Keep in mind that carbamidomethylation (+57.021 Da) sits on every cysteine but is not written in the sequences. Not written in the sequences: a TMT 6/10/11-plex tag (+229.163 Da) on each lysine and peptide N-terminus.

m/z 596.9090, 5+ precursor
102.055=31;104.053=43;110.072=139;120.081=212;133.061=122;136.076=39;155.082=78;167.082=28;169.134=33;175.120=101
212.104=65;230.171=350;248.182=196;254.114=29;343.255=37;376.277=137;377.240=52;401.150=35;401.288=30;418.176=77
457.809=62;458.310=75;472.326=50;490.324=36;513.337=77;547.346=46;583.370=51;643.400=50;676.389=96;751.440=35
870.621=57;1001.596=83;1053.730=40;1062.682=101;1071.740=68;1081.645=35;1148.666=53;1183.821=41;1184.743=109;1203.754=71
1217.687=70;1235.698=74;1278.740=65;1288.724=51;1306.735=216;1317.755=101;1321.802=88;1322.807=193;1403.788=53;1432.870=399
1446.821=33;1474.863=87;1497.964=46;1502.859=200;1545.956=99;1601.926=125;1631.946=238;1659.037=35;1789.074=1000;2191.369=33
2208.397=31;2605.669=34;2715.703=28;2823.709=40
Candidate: HGGYKFSAPVVPSSFNFGGPAPGMN, probability 90%
Modifications: only the fixed ones | Bond coverage: 9 of 24 | Protein match: Importin-7 (IPO7, O95373) | Position in protein: 1014-1038 | Precursor neutral mass: 2979.509 Da
Ions assigned: 133.061 y1; 418.176 y4; 1001.596 b5; 1148.666 b6; 1235.698 b7; 1306.735 b8; 1403.788 b9; 1502.859 b10; 1601.926 b11; 401.150 y4-17; 1217.687 b7-18; 1288.724 b8-18; 1278.740 a8; 1474.863 a10; 212.104 int(GGP); 104.053 Imm-M; 110.072 Imm-H; 120.081 Imm-F; 136.076 Imm-Y; 230.171 intact tag

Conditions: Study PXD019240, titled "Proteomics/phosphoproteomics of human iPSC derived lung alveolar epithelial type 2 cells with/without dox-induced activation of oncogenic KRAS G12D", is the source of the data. The sample derives from Homo sapiens. Conditions of this sample: strain: iPSC line with NKX2-1 GFP and SFTPC tdTomato reporters; material: iPSC-derived alveolar epithelial type 2 cells; genotype: doxycycline-inducible KRAS G12D in AAVS1; extract: whole proteome; tmt mix: doxycycline vs vehicle. Protein cleavage by trypsin. Spectra from Q Exactive HF-X. Processing: isotope clusters collapsed and converted to charge 1; other peaks left as measured.